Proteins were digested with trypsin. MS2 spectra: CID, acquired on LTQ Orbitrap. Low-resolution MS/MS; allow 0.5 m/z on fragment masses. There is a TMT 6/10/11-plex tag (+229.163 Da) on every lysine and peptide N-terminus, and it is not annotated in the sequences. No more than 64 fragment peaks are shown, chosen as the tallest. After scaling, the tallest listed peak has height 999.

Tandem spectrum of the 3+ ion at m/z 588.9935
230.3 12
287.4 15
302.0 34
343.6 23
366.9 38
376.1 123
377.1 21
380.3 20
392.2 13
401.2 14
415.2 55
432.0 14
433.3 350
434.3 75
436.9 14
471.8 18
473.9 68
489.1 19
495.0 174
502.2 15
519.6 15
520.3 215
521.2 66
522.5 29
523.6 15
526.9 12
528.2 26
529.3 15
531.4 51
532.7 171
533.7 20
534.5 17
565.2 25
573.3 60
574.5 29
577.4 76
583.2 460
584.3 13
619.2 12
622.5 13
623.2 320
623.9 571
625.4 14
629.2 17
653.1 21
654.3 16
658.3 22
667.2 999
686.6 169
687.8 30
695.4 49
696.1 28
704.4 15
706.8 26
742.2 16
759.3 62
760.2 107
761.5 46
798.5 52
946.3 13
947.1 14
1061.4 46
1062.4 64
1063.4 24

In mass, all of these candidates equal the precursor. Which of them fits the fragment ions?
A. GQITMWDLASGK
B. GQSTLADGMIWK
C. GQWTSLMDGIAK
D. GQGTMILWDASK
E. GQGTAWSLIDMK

Candidate A: GQITMWDLASGK.

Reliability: confident
What each peak is:
376.1 → y1
377.1 → y1 isotope
433.3 → y2
434.3 → y2 isotope
495.0 → y7-17^2
520.3 → y3
521.2 → y3 isotope
528.2 → b3
531.4 → b7^2
573.3 → y4-18
583.2 → precursor-18^3
623.2 → b9^2
667.2 → b10^2
686.6 → b11-18^2
695.4 → b11^2
760.2 → b5
1061.4 → b7